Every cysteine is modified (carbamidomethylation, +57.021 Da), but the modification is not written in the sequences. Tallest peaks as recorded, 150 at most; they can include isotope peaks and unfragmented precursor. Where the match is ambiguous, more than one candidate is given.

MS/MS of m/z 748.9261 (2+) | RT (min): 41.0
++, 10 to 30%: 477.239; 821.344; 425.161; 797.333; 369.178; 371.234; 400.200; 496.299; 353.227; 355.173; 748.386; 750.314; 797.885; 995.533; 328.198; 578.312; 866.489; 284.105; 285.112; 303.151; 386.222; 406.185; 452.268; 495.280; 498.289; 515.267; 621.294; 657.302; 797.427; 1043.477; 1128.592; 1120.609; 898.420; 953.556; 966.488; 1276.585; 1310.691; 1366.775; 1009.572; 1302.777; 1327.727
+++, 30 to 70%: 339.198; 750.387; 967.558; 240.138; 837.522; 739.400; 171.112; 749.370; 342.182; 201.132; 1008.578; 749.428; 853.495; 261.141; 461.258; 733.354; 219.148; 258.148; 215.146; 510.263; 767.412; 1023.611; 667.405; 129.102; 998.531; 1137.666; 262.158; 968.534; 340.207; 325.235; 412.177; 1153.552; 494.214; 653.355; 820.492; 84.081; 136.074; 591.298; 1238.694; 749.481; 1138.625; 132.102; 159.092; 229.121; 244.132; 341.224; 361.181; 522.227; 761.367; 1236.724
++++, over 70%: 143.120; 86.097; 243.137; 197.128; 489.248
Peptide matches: {"AVSIKPLQWNVEL": "99%"}
Modifications: none | Elemental formula: C70H113N17O19 | Theoretical neutral mass: 1495.8399 Da | Error: -1.5 ppm | Share of listed intensity explained: 26% | Backbone bonds with an ion: 9 of 12 | Neutral mass: 1495.838 Da
Ion assignments: 84.081 = imm. K-NH3, 86.097 = imm. L/I, 132.102 = y1, 143.120 = a2, 159.092 = imm. W, 171.112 = b2, 240.138 = b3-H2O, 243.137 = y2-H2O, 258.148 = b3, 261.141 = y2, 353.227 = b4-H2O, 371.234 = b4, 400.200 = int. WNV, 820.492 = b8-NH3, 837.522 = b8, 998.531 = y8, 1023.611 = b9, 1120.609 = b10-NH3, 1137.666 = b10, 1236.724 = b11

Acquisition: The material is from Schistosoma haematobium. Sample conditions: run type: fraction series; strain: Egyptian strain; extract: OFFGEL fraction, trypsin digest; fraction: 12. Protease: trypsin. Instrument = TripleTOF 5600.